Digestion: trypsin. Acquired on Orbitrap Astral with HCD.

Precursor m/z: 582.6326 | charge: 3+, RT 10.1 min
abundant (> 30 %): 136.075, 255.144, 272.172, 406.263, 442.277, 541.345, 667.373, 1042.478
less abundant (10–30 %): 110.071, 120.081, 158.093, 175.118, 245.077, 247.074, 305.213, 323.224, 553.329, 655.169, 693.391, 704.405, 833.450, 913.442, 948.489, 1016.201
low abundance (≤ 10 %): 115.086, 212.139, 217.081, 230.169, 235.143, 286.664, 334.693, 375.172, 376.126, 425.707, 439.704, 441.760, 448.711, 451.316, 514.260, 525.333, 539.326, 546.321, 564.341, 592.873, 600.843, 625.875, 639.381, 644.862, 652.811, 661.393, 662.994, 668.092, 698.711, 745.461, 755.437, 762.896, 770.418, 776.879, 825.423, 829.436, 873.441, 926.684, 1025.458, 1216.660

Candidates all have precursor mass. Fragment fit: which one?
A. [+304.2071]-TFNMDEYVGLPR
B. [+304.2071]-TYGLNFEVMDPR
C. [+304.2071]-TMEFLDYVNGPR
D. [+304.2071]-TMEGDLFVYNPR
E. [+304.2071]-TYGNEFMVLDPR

[+304.2071]-TFNMDEYVGLPR (A). In terms of matched b and y ions, the counts are 11 for A, 3 for B, 3 for C, 3 for D and 3 for E.

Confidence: high
Fragment annotation:
imm. F: 120.081
imm. Y: 136.075
y1-NH3: 158.093
y1: 175.118
internal DE-CO: 217.081
internal DE: 245.077
internal MD: 247.074
y2-NH3: 255.144
y2: 272.172
tag ion: 305.213
b1: 406.263
y4: 442.277
a2: 525.333
y5: 541.345
b2: 553.329
a3: 639.381
b3: 667.373
y6: 704.405
y7: 833.450
prec^2+: 873.441
b5: 913.442
b6-NH3: 1025.458
b6: 1042.478